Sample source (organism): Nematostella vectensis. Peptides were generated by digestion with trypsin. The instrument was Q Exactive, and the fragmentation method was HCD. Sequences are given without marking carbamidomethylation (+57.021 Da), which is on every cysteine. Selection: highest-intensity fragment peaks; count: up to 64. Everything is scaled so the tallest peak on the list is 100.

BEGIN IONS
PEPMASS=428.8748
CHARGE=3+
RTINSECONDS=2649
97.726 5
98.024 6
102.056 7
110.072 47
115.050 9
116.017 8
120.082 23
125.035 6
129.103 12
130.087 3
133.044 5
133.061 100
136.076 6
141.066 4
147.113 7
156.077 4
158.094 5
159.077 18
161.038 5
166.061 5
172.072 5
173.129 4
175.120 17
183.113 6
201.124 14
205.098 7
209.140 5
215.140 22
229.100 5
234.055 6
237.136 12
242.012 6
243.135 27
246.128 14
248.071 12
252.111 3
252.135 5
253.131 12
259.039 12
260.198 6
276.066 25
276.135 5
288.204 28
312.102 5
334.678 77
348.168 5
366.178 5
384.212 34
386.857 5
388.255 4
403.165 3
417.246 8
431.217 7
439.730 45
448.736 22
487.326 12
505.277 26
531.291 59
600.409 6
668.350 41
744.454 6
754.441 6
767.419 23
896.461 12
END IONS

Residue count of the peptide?
A total of 10 residues.

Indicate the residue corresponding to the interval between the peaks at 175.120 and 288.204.
The gap is 113.084, which matches leucine or isoleucine (L/I), residue mass 113.084.

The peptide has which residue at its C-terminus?
Arginine [R].

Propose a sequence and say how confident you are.
DCIEVHNELR
ID confidence: 99%
Lower-ranked matches: none

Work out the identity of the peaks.
334.678 y5++ | 531.291 y4 | 110.072 immonium H | 439.730 y7-H2O++ | 668.350 y5 | 384.212 y6++ | 288.204 y2 | 243.135 internal-IE | 505.277 y8++ | 276.066 b2 | 767.419 y6 | 215.140 internal-IE-CO | 448.736 y7++ | 175.120 y1 | 896.461 y7 | 248.071 a2 | 237.136 internal-VH | 417.246 y3 | 102.056 immonium E | 348.168 internal-EVH-H2O | 133.044 immonium C(cam) | 209.140 internal-VH-CO | 158.094 y1-NH3 | 366.178 internal-EVH | 252.111 internal-HN | 403.165 internal-CIE